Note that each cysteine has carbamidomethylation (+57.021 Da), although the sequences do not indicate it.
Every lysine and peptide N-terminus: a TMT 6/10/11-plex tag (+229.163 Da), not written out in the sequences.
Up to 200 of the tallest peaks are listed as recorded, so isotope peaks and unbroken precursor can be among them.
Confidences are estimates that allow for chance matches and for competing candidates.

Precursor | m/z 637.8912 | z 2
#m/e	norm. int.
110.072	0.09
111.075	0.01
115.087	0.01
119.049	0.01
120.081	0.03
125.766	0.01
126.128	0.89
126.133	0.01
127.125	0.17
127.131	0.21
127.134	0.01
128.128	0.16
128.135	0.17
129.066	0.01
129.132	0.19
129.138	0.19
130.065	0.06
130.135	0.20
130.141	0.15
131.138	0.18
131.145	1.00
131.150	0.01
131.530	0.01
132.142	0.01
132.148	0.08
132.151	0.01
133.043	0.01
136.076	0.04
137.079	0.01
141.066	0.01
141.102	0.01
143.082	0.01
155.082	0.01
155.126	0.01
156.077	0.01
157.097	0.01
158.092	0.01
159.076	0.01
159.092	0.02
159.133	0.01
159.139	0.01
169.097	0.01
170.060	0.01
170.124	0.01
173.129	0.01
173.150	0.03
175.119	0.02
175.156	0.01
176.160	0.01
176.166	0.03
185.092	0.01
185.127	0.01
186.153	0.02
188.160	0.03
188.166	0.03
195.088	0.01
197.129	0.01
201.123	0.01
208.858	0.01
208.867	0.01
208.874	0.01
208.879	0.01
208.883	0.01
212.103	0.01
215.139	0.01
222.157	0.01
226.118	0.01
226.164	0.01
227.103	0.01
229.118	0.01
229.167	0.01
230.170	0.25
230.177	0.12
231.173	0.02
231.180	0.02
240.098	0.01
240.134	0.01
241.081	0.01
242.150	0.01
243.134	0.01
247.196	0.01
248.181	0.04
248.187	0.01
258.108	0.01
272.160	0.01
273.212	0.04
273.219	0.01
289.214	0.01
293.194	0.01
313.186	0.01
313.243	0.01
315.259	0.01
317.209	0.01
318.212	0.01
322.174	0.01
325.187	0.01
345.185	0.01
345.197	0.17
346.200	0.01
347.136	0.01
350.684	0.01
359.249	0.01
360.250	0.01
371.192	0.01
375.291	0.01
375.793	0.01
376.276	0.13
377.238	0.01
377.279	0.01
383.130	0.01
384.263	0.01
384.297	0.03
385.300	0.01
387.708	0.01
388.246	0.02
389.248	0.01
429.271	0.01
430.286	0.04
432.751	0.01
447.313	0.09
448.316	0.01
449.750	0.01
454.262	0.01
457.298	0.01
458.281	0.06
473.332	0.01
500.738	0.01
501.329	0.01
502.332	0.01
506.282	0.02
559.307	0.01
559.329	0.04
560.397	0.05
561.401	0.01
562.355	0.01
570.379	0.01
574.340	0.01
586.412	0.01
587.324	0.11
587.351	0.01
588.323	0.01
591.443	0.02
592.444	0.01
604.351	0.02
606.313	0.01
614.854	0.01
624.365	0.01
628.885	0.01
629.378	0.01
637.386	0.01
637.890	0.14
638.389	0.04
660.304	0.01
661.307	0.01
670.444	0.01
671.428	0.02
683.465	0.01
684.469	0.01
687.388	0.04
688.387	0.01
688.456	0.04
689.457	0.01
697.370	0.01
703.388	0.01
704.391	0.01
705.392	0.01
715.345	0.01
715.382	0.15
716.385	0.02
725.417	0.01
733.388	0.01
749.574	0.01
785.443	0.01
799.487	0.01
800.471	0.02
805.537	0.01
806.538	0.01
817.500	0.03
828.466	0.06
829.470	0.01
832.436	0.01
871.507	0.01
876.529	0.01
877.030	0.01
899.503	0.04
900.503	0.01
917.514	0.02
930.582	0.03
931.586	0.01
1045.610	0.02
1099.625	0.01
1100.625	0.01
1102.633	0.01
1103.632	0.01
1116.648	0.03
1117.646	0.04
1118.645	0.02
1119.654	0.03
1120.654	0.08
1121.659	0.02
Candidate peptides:
#1 DLEQLAK (0.85)
#2 DIEQIAK (0.10)
Mods: only the fixed ones
Calculated monoisotopic mass: 1273.7647 Da
Precursor mass error: +2.4 ppm
Matched intensity: 74%
Ions assigned for the first candidate: 126.13 reporter ion; 126.13 reporter ion; 127.13 reporter ion; 127.13 reporter ion; 127.13 reporter ion; 128.13 reporter ion; 128.14 reporter ion; 129.13 reporter ion; 129.14 reporter ion; 130.14 reporter ion; 130.14 reporter ion; 131.14 reporter ion; 131.15 reporter ion; 131.15 reporter ion; 230.17 intact tag; 231.17 intact tag M+1; 313.19 QLA internal; 345.20 b(1); 346.20 b(1) M+1; 359.25 y(1)-NH3; 371.19 LEQ internal; 376.28 y(1); 377.28 y(1) M+1; 430.29 a(2); 447.31 y(2); 448.32 y(2) M+1; 458.28 b(2); 559.33 a(3); 560.40 y(3); 561.40 y(3) M+1; 587.32 b(3); 588.32 b(3) M+1; 628.89 precursor-H2O++; 629.38 precursor-NH3++; 637.89 precursor++; 638.39 precursor++ M+1; 670.44 y(4)-H2O; 671.43 y(4)-NH3; 687.39 a(4); 688.39 a(4) M+1; 688.46 y(4); 689.46 y(4) M+1; 697.37 b(4)-H2O; 715.38 b(4); 716.39 b(4) M+1; 799.49 y(5)-H2O; 800.47 y(5)-NH3; 817.50 y(5); 828.47 b(5); 829.47 b(5) M+1; 871.51 a(6); 899.50 b(6); 900.50 b(6) M+1; 930.58 y(6); 931.59 y(6) M+1

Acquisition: Sample from Homo sapiens. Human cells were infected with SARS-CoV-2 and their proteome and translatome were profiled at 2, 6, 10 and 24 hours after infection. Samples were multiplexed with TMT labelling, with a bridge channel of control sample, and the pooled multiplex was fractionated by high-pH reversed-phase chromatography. Sample details: run type: fraction series; material: cells; fraction: 4. Proteolytic enzyme: trypsin. The mass spectrometer used was Q Exactive HF, with HCD as the fragmentation method.